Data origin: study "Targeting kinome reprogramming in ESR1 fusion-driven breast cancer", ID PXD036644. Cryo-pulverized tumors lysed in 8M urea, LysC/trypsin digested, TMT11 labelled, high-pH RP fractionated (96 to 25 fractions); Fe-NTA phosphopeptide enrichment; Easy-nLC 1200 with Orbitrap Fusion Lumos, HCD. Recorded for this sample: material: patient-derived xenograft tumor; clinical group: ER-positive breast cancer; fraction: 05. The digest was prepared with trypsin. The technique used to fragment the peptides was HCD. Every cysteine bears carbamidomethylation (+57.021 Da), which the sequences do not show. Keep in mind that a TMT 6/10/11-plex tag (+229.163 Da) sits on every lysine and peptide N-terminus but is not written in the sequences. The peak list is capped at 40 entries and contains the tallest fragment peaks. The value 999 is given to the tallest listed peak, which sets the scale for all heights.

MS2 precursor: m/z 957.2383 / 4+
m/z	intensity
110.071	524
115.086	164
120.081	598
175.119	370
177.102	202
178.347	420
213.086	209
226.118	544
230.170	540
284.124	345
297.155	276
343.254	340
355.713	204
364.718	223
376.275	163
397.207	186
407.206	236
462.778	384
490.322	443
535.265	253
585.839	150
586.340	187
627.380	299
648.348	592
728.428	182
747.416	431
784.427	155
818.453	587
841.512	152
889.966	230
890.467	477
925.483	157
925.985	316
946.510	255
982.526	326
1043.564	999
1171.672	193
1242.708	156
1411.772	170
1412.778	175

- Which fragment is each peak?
  110.071 = immonium H, 120.081 = immonium F, 175.119 = y1, 213.086 = int(PD), 226.118 = int(PQ), 230.170 = cleaved tag, 284.124 = int(PDA), 297.155 = int(PQA), 343.254 = b1, 355.713 = b4-H2O 2+, 364.718 = b4 2+, 397.207 = int(PDAL), 407.206 = y3, 462.778 = b6-H2O 2+, 490.322 = b2, 535.265 = y4, 585.839 = b8 2+, 586.340 = b8 2+ isotope, 627.380 = b3, 648.348 = y5, 728.428 = b4, 747.416 = y6, 818.453 = y7, 841.512 = b5, 889.966 = b14 2+, 890.467 = b14 2+ isotope, 925.483 = b15 2+, 925.985 = b15 2+ isotope, 946.510 = y8, 1043.564 = y9, 1411.772 = b11-H2O, 1412.778 = b11-H2O isotope

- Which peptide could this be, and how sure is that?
  LFHTLTVEASTHPDALVGTGFEDDPQAVLQTMR 0.99

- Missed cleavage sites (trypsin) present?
  No missed cleavages.